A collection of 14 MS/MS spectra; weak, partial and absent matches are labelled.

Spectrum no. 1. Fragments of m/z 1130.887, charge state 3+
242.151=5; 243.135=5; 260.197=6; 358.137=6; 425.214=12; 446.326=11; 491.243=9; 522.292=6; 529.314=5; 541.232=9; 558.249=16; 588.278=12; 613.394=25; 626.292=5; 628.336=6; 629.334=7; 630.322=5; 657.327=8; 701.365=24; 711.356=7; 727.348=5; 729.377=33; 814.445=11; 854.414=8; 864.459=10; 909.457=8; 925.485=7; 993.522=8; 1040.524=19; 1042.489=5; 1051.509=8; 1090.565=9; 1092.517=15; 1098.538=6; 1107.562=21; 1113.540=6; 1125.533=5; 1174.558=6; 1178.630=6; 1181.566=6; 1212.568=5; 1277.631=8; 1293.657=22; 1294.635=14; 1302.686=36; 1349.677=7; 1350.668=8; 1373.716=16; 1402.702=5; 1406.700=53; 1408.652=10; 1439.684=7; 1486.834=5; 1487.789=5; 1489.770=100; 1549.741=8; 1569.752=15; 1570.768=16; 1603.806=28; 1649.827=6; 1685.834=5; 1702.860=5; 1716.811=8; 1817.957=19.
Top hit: IEGSDKVPVDPSTYGQFYGGDSYIILYSYR at M+1, probability 90%
Molecular formula: C156H225N35O50 | From protein: Gelsolin (gsna, A0A8M9P366) | Position in protein: 400-429 | Organism: Danio rerio
Fragment annotation:
- b2, 243.135
- y3, 425.214
- y4, 588.278
- b6, 630.322
- y5, 701.365
- b7-H2O, 711.356
- b7, 729.377
- y6, 814.445
- b9, 925.485
- b10, 1040.524
- y11, 1349.677
- y11 isotope, 1350.668
- y12, 1406.700
- y13, 1569.752
- y13 isotope, 1570.768
- y14, 1716.811

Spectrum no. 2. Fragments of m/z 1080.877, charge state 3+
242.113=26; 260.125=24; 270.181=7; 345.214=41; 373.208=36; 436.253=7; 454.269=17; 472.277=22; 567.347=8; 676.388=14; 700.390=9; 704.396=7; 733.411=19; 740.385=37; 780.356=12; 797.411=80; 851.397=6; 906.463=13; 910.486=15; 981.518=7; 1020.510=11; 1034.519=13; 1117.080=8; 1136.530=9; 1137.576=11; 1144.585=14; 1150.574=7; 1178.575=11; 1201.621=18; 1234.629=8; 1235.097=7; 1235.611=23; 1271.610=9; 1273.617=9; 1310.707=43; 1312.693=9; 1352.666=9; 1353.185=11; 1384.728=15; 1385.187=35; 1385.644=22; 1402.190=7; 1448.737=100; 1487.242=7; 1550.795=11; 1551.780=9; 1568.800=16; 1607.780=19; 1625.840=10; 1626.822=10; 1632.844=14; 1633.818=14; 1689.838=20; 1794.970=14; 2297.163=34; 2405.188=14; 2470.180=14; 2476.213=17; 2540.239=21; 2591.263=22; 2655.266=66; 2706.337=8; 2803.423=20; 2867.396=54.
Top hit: TTGIVLDS[Formyl]GDGVTHNVPIYEGYALPHAIM[Oxidation]R, probability 25% or TTGIVLDSGDGVT[Formyl]HNVPIYEGYALPHAIM[Oxidation]R, probability 10%
Too few site-determining ions to place the modification firmly.
Fragment annotation, assuming the first:
- b3-H2O, 242.113
- b3, 260.125
- internal GIV, 270.181
- a4, 345.214
- b4, 373.208
- b5-H2O, 454.269
- b5, 472.277
- b6-H2O, 567.347
- y6-CH4SO, 676.388
- b7, 700.390
- y6, 740.385
- b8-H2O, 797.411
- y10, 1144.585
- y11, 1273.617
- y25 2+, 1385.187

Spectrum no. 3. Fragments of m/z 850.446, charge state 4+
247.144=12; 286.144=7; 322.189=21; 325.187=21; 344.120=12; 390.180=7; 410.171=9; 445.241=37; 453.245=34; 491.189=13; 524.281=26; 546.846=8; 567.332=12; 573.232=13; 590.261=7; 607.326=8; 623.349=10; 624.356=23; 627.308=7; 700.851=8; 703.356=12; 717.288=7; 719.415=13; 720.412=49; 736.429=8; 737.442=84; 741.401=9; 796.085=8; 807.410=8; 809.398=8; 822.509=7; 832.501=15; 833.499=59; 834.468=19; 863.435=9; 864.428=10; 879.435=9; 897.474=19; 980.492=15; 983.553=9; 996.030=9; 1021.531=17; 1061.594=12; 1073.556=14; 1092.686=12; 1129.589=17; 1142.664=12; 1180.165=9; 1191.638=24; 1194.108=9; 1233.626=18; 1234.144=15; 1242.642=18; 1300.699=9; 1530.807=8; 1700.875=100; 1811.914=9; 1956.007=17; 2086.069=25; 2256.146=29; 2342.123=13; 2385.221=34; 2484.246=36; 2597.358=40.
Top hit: VINDNFVIVEGLMSTVHAITATQK[Carbamidomethyl]TVDGPSGK, probability 25% or VINDNFVIVEGLMSTVHAITATQKTVD[Carbamidomethyl]GPSGK, probability 10%
Too few site-determining ions to place the modification firmly.
Fragment annotation, assuming the first:
- internal HAI, 322.189
- internal NDN, 344.120
- y5, 445.241
- internal NDNF, 491.189
- b8-H2O, 897.474
- y10, 1073.556
- y24-H2O 2+, 1233.626
- y24 2+, 1242.642
- y15, 1530.807
- y20, 2086.069
- y22, 2256.146
- y23, 2385.221
- y24, 2484.246
- y25, 2597.358

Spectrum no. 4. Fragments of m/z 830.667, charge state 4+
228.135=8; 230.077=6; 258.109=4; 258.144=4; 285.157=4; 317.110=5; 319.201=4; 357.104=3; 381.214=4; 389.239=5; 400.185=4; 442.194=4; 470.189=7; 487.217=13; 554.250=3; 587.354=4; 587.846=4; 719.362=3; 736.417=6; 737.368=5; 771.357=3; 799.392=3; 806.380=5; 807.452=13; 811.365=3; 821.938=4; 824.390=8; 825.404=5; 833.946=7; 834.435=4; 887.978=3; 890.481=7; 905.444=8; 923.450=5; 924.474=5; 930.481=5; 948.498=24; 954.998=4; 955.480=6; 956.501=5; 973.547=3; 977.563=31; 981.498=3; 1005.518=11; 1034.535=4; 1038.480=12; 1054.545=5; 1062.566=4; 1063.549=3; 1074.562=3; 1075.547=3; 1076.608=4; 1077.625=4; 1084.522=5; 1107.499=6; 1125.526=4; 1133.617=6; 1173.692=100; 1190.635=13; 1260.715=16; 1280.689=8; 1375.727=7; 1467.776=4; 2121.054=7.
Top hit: NIIHGSDSVDSANTEISLWFK[Carbamidomethyl]PEELVSFK, probability 70%
Fragment annotation:
- b2, 228.135
- y3, 381.214
- b11-H2O 2+, 554.250
- b7, 737.368
- b8-H2O, 806.380
- b8, 824.390
- y13 2+, 833.946
- y7-NH3, 834.435
- y14 2+, 890.481
- b9-H2O, 905.444
- b9, 923.450
- y8-H2O, 930.481
- y8, 948.498
- y15 2+, 954.998
- y16 2+, 1005.518
- b10, 1038.480
- y17 2+, 1062.566
- b11-H2O, 1107.499
- b11, 1125.526
- y9, 1133.617
- y10, 1280.689

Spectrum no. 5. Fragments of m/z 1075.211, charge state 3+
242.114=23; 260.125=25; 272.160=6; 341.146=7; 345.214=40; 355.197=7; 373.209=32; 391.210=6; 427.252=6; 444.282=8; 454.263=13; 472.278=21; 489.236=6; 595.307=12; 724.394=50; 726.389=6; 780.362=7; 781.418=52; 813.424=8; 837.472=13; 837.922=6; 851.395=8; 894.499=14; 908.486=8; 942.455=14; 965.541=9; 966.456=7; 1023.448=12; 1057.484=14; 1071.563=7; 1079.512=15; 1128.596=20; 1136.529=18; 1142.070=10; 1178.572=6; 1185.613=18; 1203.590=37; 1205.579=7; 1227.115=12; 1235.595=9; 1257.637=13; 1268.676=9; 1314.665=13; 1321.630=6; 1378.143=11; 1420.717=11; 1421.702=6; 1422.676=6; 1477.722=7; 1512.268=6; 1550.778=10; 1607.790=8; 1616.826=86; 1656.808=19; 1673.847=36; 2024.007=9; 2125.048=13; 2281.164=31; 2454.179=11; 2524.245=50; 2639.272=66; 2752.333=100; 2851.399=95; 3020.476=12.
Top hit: not identified

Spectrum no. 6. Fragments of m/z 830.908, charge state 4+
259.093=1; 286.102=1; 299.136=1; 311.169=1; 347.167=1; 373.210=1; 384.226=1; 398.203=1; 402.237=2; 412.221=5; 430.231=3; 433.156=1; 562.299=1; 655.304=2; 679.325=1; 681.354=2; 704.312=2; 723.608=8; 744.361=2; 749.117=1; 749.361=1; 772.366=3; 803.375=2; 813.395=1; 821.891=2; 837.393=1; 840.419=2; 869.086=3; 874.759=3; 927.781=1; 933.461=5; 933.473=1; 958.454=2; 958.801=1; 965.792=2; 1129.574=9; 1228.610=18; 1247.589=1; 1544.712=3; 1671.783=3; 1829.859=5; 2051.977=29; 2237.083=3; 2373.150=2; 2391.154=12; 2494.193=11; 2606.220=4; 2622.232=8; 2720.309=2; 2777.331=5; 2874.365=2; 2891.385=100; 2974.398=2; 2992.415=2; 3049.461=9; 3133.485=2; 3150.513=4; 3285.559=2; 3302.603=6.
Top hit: GLTGTP[Oxidation]GVQGAEGKP[Oxidation]GPLGAP[Oxidation]GEDGRP[Oxidation]GPAGSTGTR, probability 30% or GLTGTP[Oxidation]GVQGAEGKP[Oxidation]GPLGAP[Oxidation]GEDGRPGP[Oxidation]AGSTGTR, probability 5%
Too few site-determining ions to place the modification firmly.
Fragment annotation, assuming the first:
- internal GAP[Oxidation]G, 299.136
- b4-H2O, 311.169
- internal LTGT, 373.210
- internal P[Oxidation]GVQ, 398.203
- a5, 402.237
- b5-H2O, 412.221
- b5, 430.231
- b8-H2O, 681.354
- y16 2+, 772.366
- y28 3+, 874.759
- y12, 1129.574
- y27 2+, 1247.589
- y18, 1671.783
- y22, 2051.977
- y24, 2237.083
- y27, 2494.193
- y28, 2622.232
- y31-NH3, 2874.365
- y31, 2891.385
- y32-H2O, 2974.398
- y32, 2992.415
- y33, 3049.461
- y34-NH3, 3133.485
- y34, 3150.513

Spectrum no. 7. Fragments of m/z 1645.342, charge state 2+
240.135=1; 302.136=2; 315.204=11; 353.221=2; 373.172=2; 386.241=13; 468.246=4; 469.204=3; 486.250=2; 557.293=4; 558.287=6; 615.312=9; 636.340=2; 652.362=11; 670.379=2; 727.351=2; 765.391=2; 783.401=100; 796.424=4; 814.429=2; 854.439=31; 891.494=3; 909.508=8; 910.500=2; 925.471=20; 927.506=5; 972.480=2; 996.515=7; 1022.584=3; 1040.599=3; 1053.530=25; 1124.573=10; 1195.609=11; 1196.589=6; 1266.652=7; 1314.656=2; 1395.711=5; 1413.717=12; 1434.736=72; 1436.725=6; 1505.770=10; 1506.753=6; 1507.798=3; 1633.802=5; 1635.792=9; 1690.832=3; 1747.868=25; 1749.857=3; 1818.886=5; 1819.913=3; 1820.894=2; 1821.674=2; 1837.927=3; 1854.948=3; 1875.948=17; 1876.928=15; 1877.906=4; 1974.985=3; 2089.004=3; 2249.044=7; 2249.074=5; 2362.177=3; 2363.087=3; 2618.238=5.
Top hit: ALASVDIGSLIC[Carbamidomethyl]NVGAGGGAAPAAAAGAAAPAGGDAPAK at M+1, probability 99%
Molecular formula: C139H230N42O48S | From protein: Large ribosomal subunit protein P1 (rplp1, Q6P5K5) | Position in protein: 50-88 | Organism: Danio rerio
Fragment annotation:
- internal AAP, 240.135
- internal SVD, 302.136
- y3, 315.204
- internal ASVD, 373.172
- y4, 386.241
- internal PAGGDA, 469.204
- b6, 557.293
- y6, 558.287
- y7, 615.312
- b7-H2O, 652.362
- b7, 670.379
- y9-H2O, 765.391
- y9, 783.401
- b9-H2O, 796.424
- b9, 814.429
- y10, 854.439
- b10-H2O, 909.508
- y11, 925.471
- b10, 927.506
- y12, 996.515
- b11-H2O, 1022.584
- b11, 1040.599
- y13, 1053.530
- y14, 1124.573
- y15, 1195.609
- y16, 1266.652
- b13, 1314.656
- b14-H2O, 1395.711
- b14, 1413.717
- y18, 1434.736
- y19, 1505.770
- y21, 1633.802
- y22, 1690.832
- y23, 1747.868
- y24, 1818.886
- b21-NH3, 1837.927
- b21, 1854.948
- y25, 1875.948
- y26, 1974.985
- y27, 2089.004
- y28, 2249.074
- y29, 2362.177

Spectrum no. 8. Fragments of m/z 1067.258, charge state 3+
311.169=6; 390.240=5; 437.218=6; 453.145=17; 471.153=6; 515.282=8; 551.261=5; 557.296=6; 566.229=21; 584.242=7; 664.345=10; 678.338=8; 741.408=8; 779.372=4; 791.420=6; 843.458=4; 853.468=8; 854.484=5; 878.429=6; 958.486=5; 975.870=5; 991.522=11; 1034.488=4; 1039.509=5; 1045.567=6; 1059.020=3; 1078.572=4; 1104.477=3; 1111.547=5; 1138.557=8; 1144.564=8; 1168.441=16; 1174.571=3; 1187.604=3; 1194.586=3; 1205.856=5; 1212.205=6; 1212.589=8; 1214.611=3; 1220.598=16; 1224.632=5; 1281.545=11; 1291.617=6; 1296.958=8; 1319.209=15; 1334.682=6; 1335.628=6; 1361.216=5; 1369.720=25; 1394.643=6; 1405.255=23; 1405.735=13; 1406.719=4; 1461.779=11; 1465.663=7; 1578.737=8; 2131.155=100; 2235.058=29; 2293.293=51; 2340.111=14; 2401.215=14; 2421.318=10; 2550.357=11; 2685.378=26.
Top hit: YLIATSEQPIAAFLRDEWLKPEELPIR at M+1, probability 90%
Molecular formula: C149H232N36O42 | From protein: Serine--tRNA ligase, cytoplasmic (sars1, Q6DRC0) | Position in protein: 267-293 | Organism: Danio rerio
Fragment annotation:
- b3, 390.240
- y7, 853.468
- y22 2+, 1319.209
- y23-NH3 2+, 1361.216
- y23 2+, 1369.720
- y24 2+, 1405.255
- b13, 1405.735
- y25 2+, 1461.779
- y19, 2293.293
- y20, 2421.318
- y21, 2550.357

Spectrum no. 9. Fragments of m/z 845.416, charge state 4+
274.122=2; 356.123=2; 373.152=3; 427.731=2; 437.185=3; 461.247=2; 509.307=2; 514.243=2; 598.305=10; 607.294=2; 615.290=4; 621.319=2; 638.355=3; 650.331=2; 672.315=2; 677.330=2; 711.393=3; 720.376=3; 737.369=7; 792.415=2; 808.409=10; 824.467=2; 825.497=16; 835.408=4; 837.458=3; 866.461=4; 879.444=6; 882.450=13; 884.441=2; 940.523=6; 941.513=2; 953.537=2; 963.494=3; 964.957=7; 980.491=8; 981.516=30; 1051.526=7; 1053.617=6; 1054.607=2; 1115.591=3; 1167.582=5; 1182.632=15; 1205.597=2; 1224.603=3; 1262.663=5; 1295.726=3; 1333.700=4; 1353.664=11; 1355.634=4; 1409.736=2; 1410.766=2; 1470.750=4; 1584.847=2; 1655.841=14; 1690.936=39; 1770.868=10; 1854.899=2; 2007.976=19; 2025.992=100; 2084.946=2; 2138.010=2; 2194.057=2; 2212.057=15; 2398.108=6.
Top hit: VNYHTGPIVWGEPGTN[Deamidated]GQHAFYQLIHQGTR, probability 95%
Molecular formula: C153H220N44O44
Fragment annotation:
- internal WGE, 373.152
- y4, 461.247
- b4, 514.243
- y5, 598.305
- b5, 615.290
- b6, 672.315
- b12 2+, 677.330
- y6, 711.393
- y7, 824.467
- b8, 882.450
- b9-H2O, 963.494
- y17 2+, 964.957
- b9, 981.516
- y9, 1115.591
- b10, 1167.582
- b11, 1224.603
- y10, 1262.663
- y11, 1333.700
- b12, 1353.664
- y12, 1470.750
- y14, 1655.841
- y15, 1770.868
- y16-NH3, 1854.899
- y18-H2O, 2007.976
- y18, 2025.992
- y19-NH3, 2138.010
- y20-H2O, 2194.057
- y20, 2212.057
- y21, 2398.108

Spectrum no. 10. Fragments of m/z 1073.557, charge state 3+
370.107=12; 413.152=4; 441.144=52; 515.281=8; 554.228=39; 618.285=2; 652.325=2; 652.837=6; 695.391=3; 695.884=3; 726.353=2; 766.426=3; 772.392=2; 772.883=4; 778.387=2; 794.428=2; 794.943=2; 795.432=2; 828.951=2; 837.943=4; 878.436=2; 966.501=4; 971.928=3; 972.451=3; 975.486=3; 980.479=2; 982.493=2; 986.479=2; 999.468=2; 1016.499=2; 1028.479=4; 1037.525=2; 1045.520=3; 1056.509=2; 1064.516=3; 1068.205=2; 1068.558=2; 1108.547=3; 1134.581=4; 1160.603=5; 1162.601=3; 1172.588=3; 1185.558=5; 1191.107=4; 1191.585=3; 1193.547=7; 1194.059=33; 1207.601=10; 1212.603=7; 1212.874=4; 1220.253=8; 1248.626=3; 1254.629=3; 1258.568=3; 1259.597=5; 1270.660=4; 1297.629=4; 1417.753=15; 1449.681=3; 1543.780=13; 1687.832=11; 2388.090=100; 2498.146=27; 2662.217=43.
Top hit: HYLDQLNHILGILGSPSQEDLNC[Carbamidomethyl]IINIK at M+1, probability 75%
Fragment annotation:
- b11 2+, 652.837
- y13 2+, 772.392
- b14 2+, 794.428
- b15-H2O 2+, 828.951
- b15 2+, 837.943
- b9, 1134.581
- b21 2+, 1172.588
- b12, 1417.753
- y13, 1543.780
- y15, 1687.832

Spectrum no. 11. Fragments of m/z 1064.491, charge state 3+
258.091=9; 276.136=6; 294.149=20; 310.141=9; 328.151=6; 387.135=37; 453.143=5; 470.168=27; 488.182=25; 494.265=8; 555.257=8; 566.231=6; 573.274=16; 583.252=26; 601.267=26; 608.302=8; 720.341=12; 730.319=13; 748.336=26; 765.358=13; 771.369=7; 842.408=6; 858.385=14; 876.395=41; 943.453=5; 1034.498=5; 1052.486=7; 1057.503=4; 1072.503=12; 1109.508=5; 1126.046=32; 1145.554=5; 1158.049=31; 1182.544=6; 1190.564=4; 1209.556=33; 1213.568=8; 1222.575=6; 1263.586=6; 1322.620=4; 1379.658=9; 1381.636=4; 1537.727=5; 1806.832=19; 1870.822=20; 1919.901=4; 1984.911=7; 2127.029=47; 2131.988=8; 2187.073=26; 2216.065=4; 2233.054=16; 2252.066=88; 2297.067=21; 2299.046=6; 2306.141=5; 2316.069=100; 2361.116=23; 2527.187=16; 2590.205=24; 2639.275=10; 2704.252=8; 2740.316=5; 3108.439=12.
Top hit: no peptide assigned

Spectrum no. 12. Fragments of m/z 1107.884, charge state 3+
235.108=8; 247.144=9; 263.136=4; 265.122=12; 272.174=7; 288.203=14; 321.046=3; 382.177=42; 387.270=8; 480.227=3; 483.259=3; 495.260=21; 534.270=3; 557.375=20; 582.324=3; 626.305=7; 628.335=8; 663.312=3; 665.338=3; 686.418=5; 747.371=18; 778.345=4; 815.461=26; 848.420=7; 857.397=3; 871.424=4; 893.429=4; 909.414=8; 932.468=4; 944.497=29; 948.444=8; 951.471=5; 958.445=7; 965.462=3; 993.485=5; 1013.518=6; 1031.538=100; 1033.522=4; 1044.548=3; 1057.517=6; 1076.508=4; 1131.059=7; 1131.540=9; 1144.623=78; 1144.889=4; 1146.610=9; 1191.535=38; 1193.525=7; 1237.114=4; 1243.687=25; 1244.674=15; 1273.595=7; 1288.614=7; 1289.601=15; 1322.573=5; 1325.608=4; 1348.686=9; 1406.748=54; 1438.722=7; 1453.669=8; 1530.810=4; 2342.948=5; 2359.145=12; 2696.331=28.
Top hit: SFFLMPGEHLEN[Deamidated]GIQDVYVLSEEEGLVLR, probability 85%
Molecular formula: C150H229N35O48S | From protein: Major vault protein (mvp, Q6P3L0) | Position in protein: 311-339 | Organism: Danio rerio
Fragment annotation:
- b2, 235.108
- y2, 288.203
- b3, 382.177
- y3, 387.270
- b4, 495.260
- internal PGEHL, 534.270
- y5, 557.375
- b5, 626.305
- internal PGEHLE, 663.312
- y6, 686.418
- y7, 815.461
- b8, 909.414
- y8, 944.497
- b17 2+, 958.445
- y9-H2O, 1013.518
- y9, 1031.538
- y10, 1144.623
- y11, 1243.687
- b11, 1288.614
- y24 2+, 1348.686
- y12, 1406.748
- y24, 2696.331

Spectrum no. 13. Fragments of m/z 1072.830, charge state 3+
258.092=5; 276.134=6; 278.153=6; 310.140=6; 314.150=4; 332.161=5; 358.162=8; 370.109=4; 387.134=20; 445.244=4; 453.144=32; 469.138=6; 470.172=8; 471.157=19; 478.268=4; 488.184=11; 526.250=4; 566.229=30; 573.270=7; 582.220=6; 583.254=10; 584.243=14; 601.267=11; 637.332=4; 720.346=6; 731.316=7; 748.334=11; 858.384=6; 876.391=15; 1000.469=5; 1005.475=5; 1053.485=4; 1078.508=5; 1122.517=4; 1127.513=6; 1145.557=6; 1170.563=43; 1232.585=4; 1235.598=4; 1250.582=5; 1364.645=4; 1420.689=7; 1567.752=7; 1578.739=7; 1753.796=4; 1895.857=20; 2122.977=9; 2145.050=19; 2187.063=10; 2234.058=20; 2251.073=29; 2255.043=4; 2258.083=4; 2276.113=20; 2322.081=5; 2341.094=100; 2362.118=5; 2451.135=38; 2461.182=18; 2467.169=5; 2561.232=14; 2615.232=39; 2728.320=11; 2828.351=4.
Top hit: C[Carbamidomethyl]PETLFQPSFIGMESAGIHET[Formyl]TYNSIMK, probability 15% or C[Carbamidomethyl]PETLFQPSFIGMESAGIHETT[Formyl]YNSIMK, probability 15% or C[Carbamidomethyl]PETLFQPSFIGMES[Formyl]AGIHETTYNSIMK, probability 5%
Too few site-determining ions to place the modification firmly.
Fragment annotation, assuming the first:
- b2, 258.092
- y2, 278.153
- internal PSF-H2O, 314.150
- internal PSF, 332.161
- b3, 387.134
- internal PSFI, 445.244
- b4-H2O, 470.172
- y4, 478.268
- b4, 488.184
- a5, 573.270
- b5-H2O, 583.254
- b5, 601.267
- b6, 748.334
- b7-H2O, 858.384
- b7, 876.391
- y18 2+, 1005.475
- y20 2+, 1122.517
- y11, 1364.645
- y21, 2341.094
- y22-H2O, 2451.135

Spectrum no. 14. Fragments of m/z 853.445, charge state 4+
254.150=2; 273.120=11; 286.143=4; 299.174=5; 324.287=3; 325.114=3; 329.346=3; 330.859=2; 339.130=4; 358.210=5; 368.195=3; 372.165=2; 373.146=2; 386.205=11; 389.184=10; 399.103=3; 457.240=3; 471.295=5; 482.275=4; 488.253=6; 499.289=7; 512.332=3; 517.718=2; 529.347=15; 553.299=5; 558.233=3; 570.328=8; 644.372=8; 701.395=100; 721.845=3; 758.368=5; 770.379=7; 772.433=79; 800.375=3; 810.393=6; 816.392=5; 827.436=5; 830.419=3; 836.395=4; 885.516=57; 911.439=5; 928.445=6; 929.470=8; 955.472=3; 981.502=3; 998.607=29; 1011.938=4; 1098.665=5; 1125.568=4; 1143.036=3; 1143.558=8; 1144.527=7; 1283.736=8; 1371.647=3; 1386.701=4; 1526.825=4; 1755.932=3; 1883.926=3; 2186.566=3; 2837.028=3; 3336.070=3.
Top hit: SANLLAQETSQLEEQLQGWGEVILAGDQILR at M+1, probability 85%
Molecular formula: C148H241N41O51 | From protein: ADP-ribosylation factor-like 6 interacting protein (arl6ip1, Q7ZWB4) | Position in protein: 8-38 | Organism: Danio rerio
Fragment annotation:
- b3, 273.120
- internal GEV, 286.143
- internal ANL, 299.174
- a4, 358.210
- b4-H2O, 368.195
- internal QGW, 372.165
- b4, 386.205
- a5, 471.295
- b5, 499.289
- y4, 529.347
- b6-NH3, 553.299
- b6, 570.328
- y5, 644.372
- y6, 701.395
- y7, 772.433
- b8-NH3, 810.393
- b8, 827.436
- y8, 885.516
- b9-NH3, 911.439
- y9, 998.607
- b11-H2O, 1125.568
- b11, 1143.558
- y12, 1283.736
- y14, 1526.825
- b17, 1883.926

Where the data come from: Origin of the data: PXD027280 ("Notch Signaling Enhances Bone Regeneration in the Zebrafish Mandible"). Origin (species): Danio rerio. Proteolysis was carried out with trypsin. Data acquired on Q Exactive HF. Peaks come from MaxQuant's processed lists, in which most multiply charged fragments are given as 1+.